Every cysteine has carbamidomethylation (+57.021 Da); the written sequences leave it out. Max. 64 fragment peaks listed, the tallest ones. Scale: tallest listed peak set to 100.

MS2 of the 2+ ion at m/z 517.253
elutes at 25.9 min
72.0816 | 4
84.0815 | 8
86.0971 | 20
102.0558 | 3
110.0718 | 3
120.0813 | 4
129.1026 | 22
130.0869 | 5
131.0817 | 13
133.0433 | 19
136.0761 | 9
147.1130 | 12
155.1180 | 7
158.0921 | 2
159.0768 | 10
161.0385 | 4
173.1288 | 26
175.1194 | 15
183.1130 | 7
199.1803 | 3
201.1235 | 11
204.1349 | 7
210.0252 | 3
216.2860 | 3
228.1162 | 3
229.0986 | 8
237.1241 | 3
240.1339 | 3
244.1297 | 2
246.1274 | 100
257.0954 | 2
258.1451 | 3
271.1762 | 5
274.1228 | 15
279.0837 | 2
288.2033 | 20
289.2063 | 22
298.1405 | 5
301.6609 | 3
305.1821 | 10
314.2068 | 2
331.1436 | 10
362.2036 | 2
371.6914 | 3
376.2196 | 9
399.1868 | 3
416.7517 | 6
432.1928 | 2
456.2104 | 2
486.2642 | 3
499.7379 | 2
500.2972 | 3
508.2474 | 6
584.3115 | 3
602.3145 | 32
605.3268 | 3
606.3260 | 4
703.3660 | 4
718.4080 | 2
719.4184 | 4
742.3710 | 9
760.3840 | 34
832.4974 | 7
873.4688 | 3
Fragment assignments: 84.08: imm K-NH3 | 86.10: imm L/I | 102.06: imm E | 129.10: y1-H2O | 130.09: y1-NH3 | 131.08: int. GT-CO | 133.04: a1 | 147.11: y1 | 159.08: int. GT | 204.13: y2 | 244.13: y5-H2O 2+ | 246.13: a2 | 274.12: b2 | 298.14: int. PEA | 301.66: y6 2+ | 305.18: y3 | 331.14: b3 | 371.69: y8-H2O 2+ | 376.22: y4 | 399.19: int. TPEA | 432.19: b4 | 456.21: int. PEATG | 508.25: p-H2O 2+ | 602.31: y6 | 703.37: y7 | 742.37: y8-H2O | 760.38: y8 | 873.47: y9
Candidate sequences:
- CLGTPEATGK (confident)
Calculated monoisotopic mass: 1032.4910 Da; Explained intensity: 64%; Bond coverage: 8 of 9; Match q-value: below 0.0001; From protein: NAD(P)-binding domain-containing protein (Esi_0120_0054, D7FIH3); Protein positions: 844-853; Protein's organism: Ectocarpus siliculosus

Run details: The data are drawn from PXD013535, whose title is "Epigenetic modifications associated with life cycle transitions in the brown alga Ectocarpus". Sample source (organism): Ectocarpus siliculosus. Conditions of this sample: strain: Ec32; material: histones from isolated nuclei; extract: acid-extracted histones, SDS-PAGE gel band, protease digest. Digest: trypsin. The peptide ions were fragmented by HCD; the mass spectrometer was Q Exactive HF-X.